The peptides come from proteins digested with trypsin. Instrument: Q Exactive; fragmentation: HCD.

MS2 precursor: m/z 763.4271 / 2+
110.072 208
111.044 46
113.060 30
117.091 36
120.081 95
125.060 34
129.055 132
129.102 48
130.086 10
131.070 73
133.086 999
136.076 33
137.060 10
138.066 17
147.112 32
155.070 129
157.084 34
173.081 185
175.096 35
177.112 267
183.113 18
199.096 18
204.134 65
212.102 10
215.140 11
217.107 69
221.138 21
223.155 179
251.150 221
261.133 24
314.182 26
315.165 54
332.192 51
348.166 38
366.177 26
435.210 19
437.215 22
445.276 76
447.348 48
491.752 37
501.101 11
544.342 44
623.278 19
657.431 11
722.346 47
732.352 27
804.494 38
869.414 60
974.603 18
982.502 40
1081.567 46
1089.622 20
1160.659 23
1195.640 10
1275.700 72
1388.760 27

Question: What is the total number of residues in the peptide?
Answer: Number of residues: 14.

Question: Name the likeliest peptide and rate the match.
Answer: HLDADAVFIVLQGK
Reliability: probable
Could also be: nothing close

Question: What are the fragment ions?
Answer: y1 (147.112); y2 (204.134); y3 (332.192); y4 (445.276); y5 (544.342); y6 (657.431); y7 (804.494); y9 (974.603); y10 (1089.622); y11 (1160.659); y12 (1275.700); b2 (251.150); b3 (366.177); b4 (437.215); b6 (623.278); b7 (722.346); b8 (869.414); b8++ (435.210); b9 (982.502); b9++ (491.752); b10 (1081.567); y1-H2O (129.102); y1-NH3 (130.086); y3-H2O (314.182); y3-NH3 (315.165); b3-H2O (348.166); a2 (223.155); imm. H (110.072); imm. F (120.081)

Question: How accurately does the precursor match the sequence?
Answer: Error +6.3 ppm vs. calculated m/z 763.4223.